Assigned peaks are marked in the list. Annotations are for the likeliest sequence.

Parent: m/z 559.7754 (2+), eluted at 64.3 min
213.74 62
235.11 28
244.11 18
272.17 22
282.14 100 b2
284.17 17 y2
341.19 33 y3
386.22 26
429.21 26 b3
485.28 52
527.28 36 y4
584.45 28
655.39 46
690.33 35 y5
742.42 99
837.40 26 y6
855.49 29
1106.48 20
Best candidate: (pyro)-QK(ac)FYWGHK, probability 99%
Mods: cyclisation to pyroglutamate on the N-terminus and acetylation on K2
Chemical formula: C56H71N13O12
Calculated mass: 1117.5345 Da
Precursor mass error: +1.5 ppm
Source protein: ATP-citrate synthase (ACLY, P53396)
Residues: 539-546
Organism: Homo sapiens
Observed mass: 1117.536 Da
Order taken from the database: Q1-K2, H7-K8

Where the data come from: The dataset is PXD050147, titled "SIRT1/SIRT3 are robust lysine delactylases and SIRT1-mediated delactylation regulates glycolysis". The sample analysed here came from Homo sapiens. The study asks whether the sirtuins SIRT1 and SIRT3 remove lysine lactylation (Kla) and which proteins they target. Proteins from wild-type, SIRT1 knockout and SIRT3 knockout HepG2 cells were digested, and lactylated or acetylated peptides were enriched with pan-specific antibodies and quantified. Sample conditions: strain: HepG2; material: cells; health: hepatoblastoma; genotype: wild type; extract: lysine acetylation peptide enrichment (pan anti-Kac). The peptides result from digestion with trypsin. Spectra were recorded on Q Exactive HF using HCD fragmentation.